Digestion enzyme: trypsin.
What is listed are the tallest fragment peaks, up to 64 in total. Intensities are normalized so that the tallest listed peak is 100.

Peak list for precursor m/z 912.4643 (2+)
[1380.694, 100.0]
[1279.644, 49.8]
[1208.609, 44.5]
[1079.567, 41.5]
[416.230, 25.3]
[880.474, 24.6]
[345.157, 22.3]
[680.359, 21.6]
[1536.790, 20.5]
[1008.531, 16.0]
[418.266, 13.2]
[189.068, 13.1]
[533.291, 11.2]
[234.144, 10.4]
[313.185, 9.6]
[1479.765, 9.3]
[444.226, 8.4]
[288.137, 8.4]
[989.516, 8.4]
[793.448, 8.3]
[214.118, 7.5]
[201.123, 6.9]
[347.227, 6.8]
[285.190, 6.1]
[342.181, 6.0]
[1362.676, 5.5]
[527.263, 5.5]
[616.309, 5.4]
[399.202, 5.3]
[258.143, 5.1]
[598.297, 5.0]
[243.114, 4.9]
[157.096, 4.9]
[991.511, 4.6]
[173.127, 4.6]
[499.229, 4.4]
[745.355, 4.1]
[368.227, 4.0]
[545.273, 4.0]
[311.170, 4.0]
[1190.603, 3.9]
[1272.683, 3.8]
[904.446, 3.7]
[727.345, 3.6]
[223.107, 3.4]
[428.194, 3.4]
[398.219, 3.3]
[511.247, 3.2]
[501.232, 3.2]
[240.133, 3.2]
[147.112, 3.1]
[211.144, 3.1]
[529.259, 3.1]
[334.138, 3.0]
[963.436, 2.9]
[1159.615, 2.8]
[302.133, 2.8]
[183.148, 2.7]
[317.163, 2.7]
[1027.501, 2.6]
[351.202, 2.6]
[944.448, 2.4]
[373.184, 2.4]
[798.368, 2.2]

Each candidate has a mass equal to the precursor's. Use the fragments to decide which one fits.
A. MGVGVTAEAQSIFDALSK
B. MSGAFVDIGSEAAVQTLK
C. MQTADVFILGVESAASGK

A - MGVGVTAEAQSIFDALSK. Matched b and y ion counts: 23 for A, 1 for B and 1 for C.

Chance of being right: 0.99
Annotation: 147.112 y(1), 157.096 internal-GV, 173.127 internal-VT-CO, 189.068 b(2), 201.123 internal-VT, 214.118 internal-GVG, 234.144 y(2), 240.133 internal-GVT-H2O, 258.143 internal-GVT, 288.137 b(3), 302.133 internal-TAE, 313.185 internal-GVGV, 317.163 a(4), 334.138 internal-FDA, 345.157 b(4), 347.227 y(3), 416.230 a(5), 418.266 y(4), 444.226 b(5), 527.263 b(6)-H2O, 533.291 y(5), 545.273 b(6), 598.297 b(7)-H2O, 616.309 b(7), 680.359 y(6), 727.345 b(8)-H2O, 745.355 b(8), 793.448 y(7), 880.474 y(8), 944.448 b(10), 991.511 y(9)-NH3, 1008.531 y(9), 1079.567 y(10), 1190.603 y(11)-H2O, 1208.609 y(11), 1279.644 y(12), 1362.676 y(13)-H2O, 1380.694 y(13), 1479.765 y(14), 1536.790 y(15)